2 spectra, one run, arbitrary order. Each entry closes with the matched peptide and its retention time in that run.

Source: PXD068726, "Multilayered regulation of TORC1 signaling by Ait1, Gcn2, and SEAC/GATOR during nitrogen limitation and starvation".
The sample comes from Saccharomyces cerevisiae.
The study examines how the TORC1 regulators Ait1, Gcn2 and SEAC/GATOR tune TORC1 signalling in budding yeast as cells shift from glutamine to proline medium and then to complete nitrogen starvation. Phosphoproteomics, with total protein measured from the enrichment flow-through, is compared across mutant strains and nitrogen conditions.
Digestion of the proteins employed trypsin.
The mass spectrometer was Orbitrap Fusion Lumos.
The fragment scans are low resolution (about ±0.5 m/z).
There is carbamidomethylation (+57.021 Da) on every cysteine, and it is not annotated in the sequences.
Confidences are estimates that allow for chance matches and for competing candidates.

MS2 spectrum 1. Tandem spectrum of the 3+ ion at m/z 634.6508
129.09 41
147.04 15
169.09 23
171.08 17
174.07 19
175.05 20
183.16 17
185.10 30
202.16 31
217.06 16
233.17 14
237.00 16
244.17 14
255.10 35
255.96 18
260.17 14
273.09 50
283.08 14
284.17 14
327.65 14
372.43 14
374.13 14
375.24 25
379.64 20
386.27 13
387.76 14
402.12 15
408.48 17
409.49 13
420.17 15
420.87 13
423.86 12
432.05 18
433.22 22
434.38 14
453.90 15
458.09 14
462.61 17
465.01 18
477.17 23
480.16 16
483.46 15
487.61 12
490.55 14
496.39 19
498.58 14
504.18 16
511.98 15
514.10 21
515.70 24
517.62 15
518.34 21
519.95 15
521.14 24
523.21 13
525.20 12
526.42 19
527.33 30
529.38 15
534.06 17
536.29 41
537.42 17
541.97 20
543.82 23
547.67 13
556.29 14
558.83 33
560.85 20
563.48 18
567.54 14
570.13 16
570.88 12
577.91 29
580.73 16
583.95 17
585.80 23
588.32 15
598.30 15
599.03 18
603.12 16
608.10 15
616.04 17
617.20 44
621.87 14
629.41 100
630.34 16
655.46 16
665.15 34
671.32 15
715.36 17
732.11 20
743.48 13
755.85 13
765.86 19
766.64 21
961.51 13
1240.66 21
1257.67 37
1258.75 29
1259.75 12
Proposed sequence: NSAVTTAPAQKDDVENNK
Match probability: 99%
Alternative assignments: nothing close
Peak assignments: y1 (147.04), y3 (375.24), y4 (504.18), y8 (961.51), y10++ (580.73), y11 (1257.67), y11++ (629.41), y12++ (665.15), y13++ (715.36), y14++ (765.86), b2 (202.16), b3 (273.09), y1-H2O (129.09), b2-NH3 (185.10), b3-H2O (255.10), b6-H2O (556.29), a2 (174.07), y11 isotope (1258.75)
Retention time: 49.3 min

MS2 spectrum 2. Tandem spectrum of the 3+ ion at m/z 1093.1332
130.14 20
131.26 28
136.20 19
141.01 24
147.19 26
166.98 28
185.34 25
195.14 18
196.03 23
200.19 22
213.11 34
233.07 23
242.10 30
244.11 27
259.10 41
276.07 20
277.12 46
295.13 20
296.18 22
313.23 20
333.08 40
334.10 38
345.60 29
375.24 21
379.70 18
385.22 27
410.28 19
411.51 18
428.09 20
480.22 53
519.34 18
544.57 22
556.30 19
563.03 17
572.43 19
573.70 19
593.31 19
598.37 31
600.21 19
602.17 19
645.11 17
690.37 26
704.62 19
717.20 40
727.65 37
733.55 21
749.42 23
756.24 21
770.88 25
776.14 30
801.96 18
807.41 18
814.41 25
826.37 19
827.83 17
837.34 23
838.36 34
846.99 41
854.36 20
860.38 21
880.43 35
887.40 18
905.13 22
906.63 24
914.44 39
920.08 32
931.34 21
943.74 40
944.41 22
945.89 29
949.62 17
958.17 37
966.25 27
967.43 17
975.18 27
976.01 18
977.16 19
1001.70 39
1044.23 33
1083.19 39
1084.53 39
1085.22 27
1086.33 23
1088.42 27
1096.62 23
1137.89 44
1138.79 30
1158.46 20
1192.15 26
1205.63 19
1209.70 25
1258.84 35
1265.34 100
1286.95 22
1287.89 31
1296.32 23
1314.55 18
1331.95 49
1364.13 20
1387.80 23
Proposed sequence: EM(+15.99)LQANAMGLRDEEAPS(+79.97)ENEEDELFGEK
Match probability: 98%
Alternative assignments: nothing close
Peak assignments: y1 (147.19), y2 (276.07), y3 (333.08), y4 (480.22), y5 (593.31), y10 (1209.70), y13++ (801.96), y19++ (1158.46), y22++ (1287.89), b2 (277.12), b15++ (838.36), b7-H2O (756.24), b9-H2O (944.41), b2-H2O or y2-NH3 (259.10), y7 or y14++ (837.34), y8 or y16++ (966.25)
Retention time: 116.3 min